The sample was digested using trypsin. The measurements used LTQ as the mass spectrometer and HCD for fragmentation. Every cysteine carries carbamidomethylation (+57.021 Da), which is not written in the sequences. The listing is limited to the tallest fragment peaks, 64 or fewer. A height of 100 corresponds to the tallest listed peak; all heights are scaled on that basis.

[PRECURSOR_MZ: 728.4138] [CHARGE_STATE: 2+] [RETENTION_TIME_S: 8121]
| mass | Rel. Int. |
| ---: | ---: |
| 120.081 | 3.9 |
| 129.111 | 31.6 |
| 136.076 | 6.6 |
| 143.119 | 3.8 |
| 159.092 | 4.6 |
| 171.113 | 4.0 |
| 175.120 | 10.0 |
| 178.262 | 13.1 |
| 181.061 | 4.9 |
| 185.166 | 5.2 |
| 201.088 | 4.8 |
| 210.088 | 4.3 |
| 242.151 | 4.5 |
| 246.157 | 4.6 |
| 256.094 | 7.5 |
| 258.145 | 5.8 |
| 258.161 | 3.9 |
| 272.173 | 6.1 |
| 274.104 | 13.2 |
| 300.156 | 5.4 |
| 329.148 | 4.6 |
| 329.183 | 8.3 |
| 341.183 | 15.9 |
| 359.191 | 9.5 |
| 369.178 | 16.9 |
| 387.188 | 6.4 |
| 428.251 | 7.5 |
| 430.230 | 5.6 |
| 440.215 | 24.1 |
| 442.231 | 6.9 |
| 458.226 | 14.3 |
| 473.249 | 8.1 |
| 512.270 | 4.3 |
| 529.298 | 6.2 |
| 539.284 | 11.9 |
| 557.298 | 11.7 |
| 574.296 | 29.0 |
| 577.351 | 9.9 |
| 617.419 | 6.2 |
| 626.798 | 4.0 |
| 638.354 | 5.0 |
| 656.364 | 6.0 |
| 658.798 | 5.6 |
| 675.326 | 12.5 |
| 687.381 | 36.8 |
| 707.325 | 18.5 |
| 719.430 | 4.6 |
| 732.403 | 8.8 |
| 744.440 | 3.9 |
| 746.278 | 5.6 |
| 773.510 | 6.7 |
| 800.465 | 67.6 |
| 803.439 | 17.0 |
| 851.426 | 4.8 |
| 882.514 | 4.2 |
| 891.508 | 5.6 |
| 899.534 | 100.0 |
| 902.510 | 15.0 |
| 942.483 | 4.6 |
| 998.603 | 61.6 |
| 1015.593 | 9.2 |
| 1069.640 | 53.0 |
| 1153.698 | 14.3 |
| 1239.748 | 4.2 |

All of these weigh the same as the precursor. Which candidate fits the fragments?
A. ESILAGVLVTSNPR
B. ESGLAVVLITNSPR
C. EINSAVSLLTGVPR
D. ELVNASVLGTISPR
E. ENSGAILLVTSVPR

B; ESGLAVVLITNSPR. Count of matched b and y ions: 6 for A, 15 for B, 2 for C, 2 for D and 2 for E.

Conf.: very strong, 99%
What each peak is:
143.119,int GL-28
171.113,int GL
175.120,y1
242.151,int GLA
256.094,b3-18
258.145,int SGL
272.173,y2
274.104,b3
329.183,int ITN
359.191,a4
369.178,b4-18
387.188,b4
430.230,a5
440.215,b5-18
458.226,b5
473.249,y4
529.298,a6
539.284,b6-18
557.298,b6
574.296,y5
638.354,b7-18
656.364,b7
687.381,y6
800.465,y7
899.534,y8
998.603,y9
1069.640,y10
1239.748,y12